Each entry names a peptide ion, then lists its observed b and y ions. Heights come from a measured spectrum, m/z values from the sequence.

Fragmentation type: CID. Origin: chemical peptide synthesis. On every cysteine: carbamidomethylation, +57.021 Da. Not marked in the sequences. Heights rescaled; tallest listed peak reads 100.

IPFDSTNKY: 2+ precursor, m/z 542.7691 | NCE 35
486.227 100 "y(8)^2+" / 874.394 17 "y(7)" / 971.447 14 "y(8)" / 903.457 8 "b(8)" / 727.326 8 "y(6)" / 612.299 8 "y(5)" / 525.267 7 "y(4)" / 473.239 5 "b(4)" / 775.362 5 "b(7)" / 211.144 3 "b(2)" /
182.081 3 "y(1)" / 437.701 3 "y(7)^2+" / 263.137 3 "y(4)^2+" / 452.232 2 "b(8)^2+" / 358.213 2 "b(3)" / 560.271 2 "b(5)" / 310.176 2 "y(2)" / 661.319 2 "b(6)" / 424.219 1 "y(3)" / 306.653 1 "y(5)^2+"

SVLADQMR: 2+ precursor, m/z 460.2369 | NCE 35
733.366 100 "y(6)" / 367.187 53 "y(6)^2+" / 620.282 36 "y(5)" / 187.108 30 "b(2)" / 549.245 22 "y(4)" / 300.192 18 "b(3)" / 371.229 11 "b(4)" / 434.218 7 "y(3)" / 416.721 7 "y(7)^2+" / 175.119 7 "y(1)" /
306.159 6 "y(2)" / 745.355 5 "b(7)" / 486.256 4 "b(5)" / 614.314 3 "b(6)" / 832.435 1 "y(7)" / 275.126 1 "y(4)^2+"

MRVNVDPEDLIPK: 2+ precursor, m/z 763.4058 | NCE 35
1282.646 100 "b(11)" / 715.356 56 "b(6)" / 811.456 38 "y(7)" / 1056.478 26 "b(9)" / 244.166 20 "y(2)" / 585.285 14 "b(10)^2+" / 585.361 14 "y(5)" / 1169.562 12 "b(10)" / 470.334 8 "y(4)" / 641.827 8 "b(11)^2+" /
941.451 7 "b(8)" / 812.408 7 "b(7)" / 690.353 5 "b(12)^2+" / 600.329 4 "b(5)" / 926.483 4 "y(8)" / 528.743 4 "b(9)^2+" / 1238.663 3 "y(11)" / 714.403 3 "y(6)" / 1379.699 3 "b(12)" / 357.250 3 "y(3)" /
501.260 2 "b(4)" / 471.229 2 "b(8)^2+" / 570.301 2 "y(10)^2+" / 1025.551 1 "y(9)" / 513.279 1 "y(9)^2+" / 288.149 1 "b(2)" / 358.181 1 "b(6)^2+" / 387.217 1 "b(3)" / 406.232 1 "y(7)^2+" / 1139.594 1 "y(10)" /
1394.764 1 "y(12)"

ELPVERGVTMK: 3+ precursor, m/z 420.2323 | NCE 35
508.781 100 "y(9)^2+" / 410.721 60 "y(7)^2+" / 460.255 47 "y(8)^2+" / 379.201 31 "y(3)" / 346.200 31 "y(6)^2+" / 243.134 8 "b(2)" / 535.291 5 "y(5)" / 478.269 3 "y(4)" / 391.214 3 "b(7)^2+" / 147.113 2 "y(1)" /
565.324 2 "y(10)^2+" / 278.153 1 "y(2)" / 268.149 1 "y(5)^2+" / 556.792 1 "b(10)^2+" / 239.638 1 "y(4)^2+" / 362.703 1 "b(6)^2+" / 190.104 1 "y(3)^2+" / 491.272 1 "b(9)^2+" / 439.255 1 "b(4)" / 568.298 1 "b(5)" /
691.392 1 "y(6)" / 724.399 1 "b(6)" / 880.489 1 "b(8)" / 781.420 1 "b(7)"

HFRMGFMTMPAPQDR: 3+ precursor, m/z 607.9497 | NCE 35
683.347 100 "y(6)" / 570.251 89 "b(9)^2+" / 504.731 28 "b(8)^2+" / 515.257 23 "y(4)" / 342.177 18 "y(6)^2+" / 586.294 12 "y(5)" / 1139.495 11 "b(9)" / 454.207 9 "b(7)^2+" / 654.296 9 "b(11)^2+" / 842.891 9 "y(14)^2+" /
824.365 8 "b(14)^2+" / 597.276 8 "y(10)^2+" / 572.276 8 "b(4)" / 915.435 7 "y(8)" / 814.388 7 "y(7)" / 523.742 7 "y(9)^2+" / 407.697 5 "y(7)^2+" / 907.407 5 "b(7)" / 1008.454 5 "b(8)" / 258.132 4 "y(4)^2+" /
769.357 4 "y(13)^2+" / 776.366 4 "b(6)" / 458.221 3 "y(8)^2+" / 625.786 2 "y(11)^2+" / 388.687 2 "b(6)^2+" / 618.777 2 "b(10)^2+" / 418.204 2 "y(3)" / 441.236 2 "b(3)" / 175.119 1 "y(1)" / 285.135 1 "b(2)" /
315.152 1 "b(5)^2+" / 691.307 1 "y(12)^2+" / 221.121 1 "b(3)^2+" / 629.298 1 "b(5)" / 290.146 1 "y(2)" / 1046.476 1 "y(9)" / 1307.585 1 "b(11)" / 1193.544 1 "y(10)" / 1404.637 1 "b(12)"

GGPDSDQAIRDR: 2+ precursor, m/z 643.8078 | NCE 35
480.746 100 "y(8)^2+" / 379.717 77 "y(6)^2+" / 1112.497 53 "b(11)" / 758.427 15 "y(6)" / 586.786 11 "y(10)^2+" / 529.189 8 "b(6)" / 997.470 6 "b(10)" / 290.146 5 "y(2)" / 615.297 5 "y(11)^2+" / 556.752 4 "b(11)^2+" /
437.230 4 "y(7)^2+" / 499.239 3 "b(10)^2+" / 841.369 2 "b(9)" / 327.130 2 "b(4)" / 538.260 2 "y(9)^2+" / 414.162 2 "b(5)" / 728.285 2 "b(8)" / 559.331 1 "y(4)" / 630.368 1 "y(5)" / 446.247 1 "y(3)" /
657.247 1 "b(7)" / 873.454 1 "y(7)" / 212.103 1 "b(3)" / 960.486 1 "y(8)" / 1075.513 1 "y(9)" / 1172.565 1 "y(10)"

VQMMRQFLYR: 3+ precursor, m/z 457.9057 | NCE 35
636.821 100 "y(9)^2+" / 507.271 53 "y(7)^2+" / 228.134 51 "b(2)" / 451.266 21 "y(3)" / 441.751 17 "y(6)^2+" / 338.182 10 "y(2)" / 359.175 7 "b(3)" / 598.335 6 "y(4)" / 517.767 5 "b(8)^2+" / 387.691 5 "b(6)^2+" /
175.119 4 "y(1)" / 599.299 4 "b(9)^2+" / 323.662 4 "b(5)^2+" / 726.393 4 "y(5)" / 299.671 2 "y(4)^2+" / 774.375 1 "b(6)" / 226.137 1 "y(3)^2+" / 646.316 1 "b(5)" / 490.215 1 "b(4)" / 921.443 1 "b(7)" /
882.494 1 "y(6)"

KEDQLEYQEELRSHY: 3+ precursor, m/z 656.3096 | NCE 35
919.913 100 "y(14)^2+" / 893.424 91 "b(14)^2+" / 646.786 78 "b(10)^2+" / 855.392 49 "y(13)^2+" / 743.357 27 "b(6)" / 824.894 25 "b(13)^2+" / 612.786 24 "y(9)^2+" / 797.878 22 "y(12)^2+" / 781.378 21 "b(12)^2+" / 933.442 18 "y(7)" /
675.357 18 "y(5)" / 804.400 17 "y(6)" / 677.307 13 "y(10)^2+" / 733.849 13 "y(11)^2+" / 906.420 13 "b(7)" / 562.273 12 "y(4)" / 531.254 9 "y(8)^2+" / 373.172 9 "b(3)" / 1034.479 8 "b(8)" / 614.314 8 "b(5)" /
582.264 7 "b(9)^2+" / 338.182 7 "y(5)^2+" / 406.172 7 "y(3)" / 467.225 6 "y(7)^2+" / 1061.501 6 "y(8)" / 402.704 5 "y(6)^2+" / 319.140 5 "y(2)" / 501.230 5 "b(4)" / 1224.564 4 "y(9)" / 258.145 4 "b(2)" /
1163.521 3 "b(9)" / 1292.564 3 "b(10)" / 517.743 3 "b(8)^2+" / 251.119 2 "b(4)^2+" / 372.182 2 "b(6)^2+" / 703.328 1 "b(11)^2+" / 1353.607 1 "y(10)" / 1405.648 1 "b(11)" / 1466.691 1 "y(11)" / 187.090 1 "b(3)^2+" /
182.081 1 "y(1)"

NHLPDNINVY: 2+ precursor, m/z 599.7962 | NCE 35
509.259 100 "b(9)^2+" / 918.443 11 "b(8)" / 804.400 10 "b(7)" / 459.725 8 "b(8)^2+" / 1017.511 8 "b(9)" / 395.193 3 "y(3)" / 281.150 3 "y(2)" / 182.081 2 "y(1)" / 691.316 2 "b(6)" / 577.273 2 "b(5)" /
365.193 1 "b(3)" / 402.704 1 "b(7)^2+" / 834.399 1 "y(7)" / 346.162 1 "b(6)^2+" / 252.109 1 "b(2)" / 622.320 1 "y(5)" / 947.483 1 "y(8)" / 462.246 1 "b(4)" / 737.346 1 "y(6)" / 289.140 1 "b(5)^2+"

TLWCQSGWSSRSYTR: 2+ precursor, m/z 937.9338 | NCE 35
526.262 100 "y(4)" / 830.868 100 "y(13)^2+" / 1700.749 75 "b(14)" / 1349.606 71 "b(11)" / 887.410 62 "y(14)^2+" / 737.828 57 "y(12)^2+" / 657.813 42 "y(11)^2+" / 800.354 35 "b(13)^2+" / 833.361 29 "b(7)" / 1599.701 27 "b(13)" /
550.268 24 "y(9)^2+" / 856.427 23 "y(7)" / 561.249 22 "b(4)" / 401.218 22 "b(3)" / 439.230 21 "y(3)" / 1186.560 20 "y(10)" / 1099.528 20 "y(9)" / 593.784 20 "y(10)^2+" / 689.308 19 "b(5)" / 769.395 18 "y(6)" /
1436.638 17 "b(12)" / 675.306 15 "b(11)^2+" / 1314.619 12 "y(11)" / 1042.506 10 "y(8)" / 1106.472 10 "b(9)" / 1019.440 10 "b(8)" / 682.363 9 "y(5)" / 1474.649 8 "y(12)" / 776.340 6 "b(6)" / 1193.504 5 "b(10)" /
1660.729 4 "y(13)" / 276.167 4 "y(2)"

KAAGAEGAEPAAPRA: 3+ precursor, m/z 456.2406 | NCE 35
582.336 100 "y(6)" / 785.379 84 "b(9)" / 393.193 84 "b(9)^2+" / 343.209 25 "y(3)" / 414.246 24 "y(4)" / 485.283 22 "y(5)" / 656.336 21 "b(8)" / 328.672 13 "b(8)^2+" / 512.757 12 "b(12)^2+" / 441.719 12 "b(10)^2+" /
585.299 10 "b(7)" / 477.238 8 "b(11)^2+" / 528.278 8 "b(6)" / 356.193 7 "y(7)^2+" / 399.235 6 "b(5)" / 584.291 5 "y(13)^2+" / 711.378 2 "y(7)" / 639.333 2 "b(14)^2+" / 619.810 2 "y(14)^2+" / 271.176 2 "b(3)" /
420.222 2 "y(9)^2+" / 484.743 1 "y(10)^2+" / 200.121 1 "b(5)^2+" / 200.139 1 "b(2)" / 548.773 1 "y(12)^2+" / 172.108 1 "y(3)^2+" / 207.627 1 "y(4)^2+" / 561.283 1 "b(13)^2+" / 953.469 1 "b(11)" / 246.156 1 "y(2)" /
782.416 1 "y(8)" / 1024.506 1 "b(12)" / 882.432 1 "b(10)" / 264.642 1 "b(6)^2+" / 839.437 1 "y(9)" / 328.198 1 "b(4)" / 136.092 1 "b(3)^2+" / 968.480 1 "y(10)"